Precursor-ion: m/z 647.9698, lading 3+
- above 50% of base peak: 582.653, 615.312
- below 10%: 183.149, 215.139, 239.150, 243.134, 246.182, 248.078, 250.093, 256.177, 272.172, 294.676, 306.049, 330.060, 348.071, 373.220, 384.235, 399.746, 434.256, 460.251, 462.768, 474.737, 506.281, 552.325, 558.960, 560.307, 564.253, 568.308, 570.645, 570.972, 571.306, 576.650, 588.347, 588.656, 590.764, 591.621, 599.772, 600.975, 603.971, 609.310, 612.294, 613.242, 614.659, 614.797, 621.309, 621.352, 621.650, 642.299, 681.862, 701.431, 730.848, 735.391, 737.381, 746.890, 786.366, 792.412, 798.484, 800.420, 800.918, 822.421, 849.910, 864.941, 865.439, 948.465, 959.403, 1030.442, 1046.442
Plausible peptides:
#1 VRQPAS(+79.97)NSGS(+79.97)PIKSTPR, probability 0.98
Mods: phosphorylation on S6 and phosphorylation on S10 | Molecular formula: C74H130N26O31P2 | Theoretical neutral mass: 1940.8871 Da | Precursor error: +0.3 ppm | Matched intensity: 44% | Precursor neutral mass: 1940.888 Da | Residues whose order the peaks leave open: V1-R2, P4-A5, N7-S10, P16-R17
Fragment assignments: b2-NH3 = 239.150, b2 = 256.177, y2 = 272.172, y5(2+) = 294.676, y3 = 373.220, b3 = 384.235, y7(2+) = 399.746, y8-H3PO4(2+) = 434.256, y4 = 460.251, y9-H3PO4(2+) = 462.768, y8-NH3(2+) = 474.737, y10-H3PO4(2+) = 506.281, b5 = 552.325, y5 = 588.347, y11(2+) = 612.294, parent-H3PO4(3+) = 615.312, b6-H3PO4 = 621.352, parent-NH3(3+) = 642.299, y6 = 701.431, y14-H3PO4(2+) = 730.848, b7-H3PO4 = 735.391, y7 = 798.484, b8-H3PO4 = 822.421, b9-H2O = 959.403, b10-H3PO4 = 1046.442

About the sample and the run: Organisms in this study: Saccharomyces cerevisiae and Homo sapiens. Data acquired on Orbitrap Fusion Lumos.